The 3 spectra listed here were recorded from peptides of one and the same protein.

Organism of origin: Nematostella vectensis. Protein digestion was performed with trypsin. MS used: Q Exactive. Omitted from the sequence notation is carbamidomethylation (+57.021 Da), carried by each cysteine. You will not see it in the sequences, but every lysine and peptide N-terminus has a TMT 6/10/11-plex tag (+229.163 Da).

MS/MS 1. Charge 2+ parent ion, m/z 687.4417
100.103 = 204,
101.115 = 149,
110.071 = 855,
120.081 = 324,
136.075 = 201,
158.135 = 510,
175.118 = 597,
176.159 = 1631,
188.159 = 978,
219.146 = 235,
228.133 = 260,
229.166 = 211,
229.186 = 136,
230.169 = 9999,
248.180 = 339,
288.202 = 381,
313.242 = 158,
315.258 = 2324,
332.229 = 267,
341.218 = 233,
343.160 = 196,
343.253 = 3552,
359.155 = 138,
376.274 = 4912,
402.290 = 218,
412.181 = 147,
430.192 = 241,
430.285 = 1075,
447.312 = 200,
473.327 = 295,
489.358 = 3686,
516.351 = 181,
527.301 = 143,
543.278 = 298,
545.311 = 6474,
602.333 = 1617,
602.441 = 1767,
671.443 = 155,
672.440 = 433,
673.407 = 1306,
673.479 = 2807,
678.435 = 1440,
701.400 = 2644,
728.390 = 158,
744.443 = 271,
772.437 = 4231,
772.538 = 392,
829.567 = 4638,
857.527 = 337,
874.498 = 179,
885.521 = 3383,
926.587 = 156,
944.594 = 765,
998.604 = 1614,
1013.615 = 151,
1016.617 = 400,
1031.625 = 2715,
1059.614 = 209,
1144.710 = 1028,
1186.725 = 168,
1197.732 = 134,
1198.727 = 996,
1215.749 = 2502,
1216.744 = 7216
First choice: LSDGVAILK
Confidence in the match: high
Identified fragments:
y1 +K: 376.274
y2 +L: 489.358
y3 +I: 602.441
y4 +A: 673.479
y6 +GV: 829.567
y7 +D: 944.594
y8 +S: 1031.625
b1 +L: 343.253
b2 +S: 430.285
b3 +D: 545.311
b4 +G: 602.333
b5 +V: 701.400
b6 +A: 772.437
b7 +I: 885.521
b8 +L: 998.604
y7-18: 926.587
y8-18: 1013.615
b3-18: 527.301
a1: 315.258
a2: 402.290
a5: 673.407
a6: 744.443
a7: 857.527
precursor-18^2: 678.435
internal GVA: 228.133
internal GVAI: 341.218
internal DGVA: 343.160
internal SDGV: 359.155
tag ion: 230.169

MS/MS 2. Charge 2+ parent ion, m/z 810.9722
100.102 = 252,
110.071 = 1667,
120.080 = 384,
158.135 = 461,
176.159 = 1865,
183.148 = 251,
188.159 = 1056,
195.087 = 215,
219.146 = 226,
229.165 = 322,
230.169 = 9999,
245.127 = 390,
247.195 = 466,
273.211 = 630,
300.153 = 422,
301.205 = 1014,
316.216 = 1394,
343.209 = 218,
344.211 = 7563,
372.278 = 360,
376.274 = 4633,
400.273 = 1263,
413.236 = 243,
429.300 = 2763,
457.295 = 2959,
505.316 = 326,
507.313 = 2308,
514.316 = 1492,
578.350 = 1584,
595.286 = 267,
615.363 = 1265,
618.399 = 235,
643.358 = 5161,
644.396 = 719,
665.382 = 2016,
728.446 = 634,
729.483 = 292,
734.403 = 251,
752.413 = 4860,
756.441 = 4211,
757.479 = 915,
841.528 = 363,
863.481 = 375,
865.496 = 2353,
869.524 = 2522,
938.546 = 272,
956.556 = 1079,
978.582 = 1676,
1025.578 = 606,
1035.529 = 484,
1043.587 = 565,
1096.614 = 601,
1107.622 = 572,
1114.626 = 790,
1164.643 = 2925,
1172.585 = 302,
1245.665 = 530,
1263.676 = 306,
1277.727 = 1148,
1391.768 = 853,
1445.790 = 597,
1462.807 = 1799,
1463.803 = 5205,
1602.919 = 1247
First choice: NIGELISSAMK
Confidence in the match: high
Identified fragments:
y1 +K: 376.274
y2 +M: 507.313
y3 +A: 578.350
y4 +S: 665.382
y5 +S: 752.413
y6 +I: 865.496
y7 +L: 978.582
y8 +E: 1107.622
y9 +G: 1164.643
y10 +I: 1277.727
b1 +N: 344.211
b2 +I: 457.295
b3 +G: 514.316
b4 +E: 643.358
b5 +L: 756.441
b6 +I: 869.524
b7 +S: 956.556
b8 +S: 1043.587
b9 +A: 1114.626
b10 +M: 1245.665
y5-18: 734.403
b7-18: 938.546
b8-18: 1025.578
b9-18: 1096.614
a1: 316.216
a2: 429.300
a4: 615.363
a5: 728.446
a6: 841.528
internal IGE: 300.153
internal IGEL: 413.236
tag ion: 230.169

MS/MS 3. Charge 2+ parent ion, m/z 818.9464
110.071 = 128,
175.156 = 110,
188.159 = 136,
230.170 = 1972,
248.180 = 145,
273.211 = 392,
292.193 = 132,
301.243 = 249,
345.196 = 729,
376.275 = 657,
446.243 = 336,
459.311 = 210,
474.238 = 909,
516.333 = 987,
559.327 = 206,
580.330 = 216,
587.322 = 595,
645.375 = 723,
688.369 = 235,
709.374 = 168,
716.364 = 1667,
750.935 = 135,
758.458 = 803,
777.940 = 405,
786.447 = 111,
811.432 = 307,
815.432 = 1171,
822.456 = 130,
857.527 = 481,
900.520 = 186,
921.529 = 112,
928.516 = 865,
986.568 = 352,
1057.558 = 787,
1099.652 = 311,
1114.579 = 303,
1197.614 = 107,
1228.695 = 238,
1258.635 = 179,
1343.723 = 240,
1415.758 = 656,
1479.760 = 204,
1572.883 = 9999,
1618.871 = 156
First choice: DELEVIEGM(ox)K
Confidence in the match: high
Identified fragments:
y1 +K: 376.275
y3 +GM(ox): 580.330
y4 +E: 709.374
y5 +I: 822.456
y6 +V: 921.529
b1 +D: 345.196
b2 +E: 474.238
b3 +L: 587.322
b4 +E: 716.364
b5 +V: 815.432
b6 +I: 928.516
b7 +E: 1057.558
b8 +G: 1114.579
y2-64: 459.311
y3-64: 516.333
y4-64: 645.375
y5-64: 758.458
y6-64: 857.527
y7-64: 986.568
y8-64: 1099.652
y9-64: 1228.695
b9-64: 1197.614
a2: 446.243
a3: 559.327
a4: 688.369
a6: 900.520
tag ion: 230.170

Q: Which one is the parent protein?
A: Heat shock protein 60 (NEMVEDRAFT_v1g178049, A7RHS7).

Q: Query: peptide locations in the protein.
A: NIGELISSAMK (191-201), DELEVIEGMK (219-228), LSDGVAILK (407-415).

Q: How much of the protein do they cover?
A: 5% of the protein: 30 of 587 residues.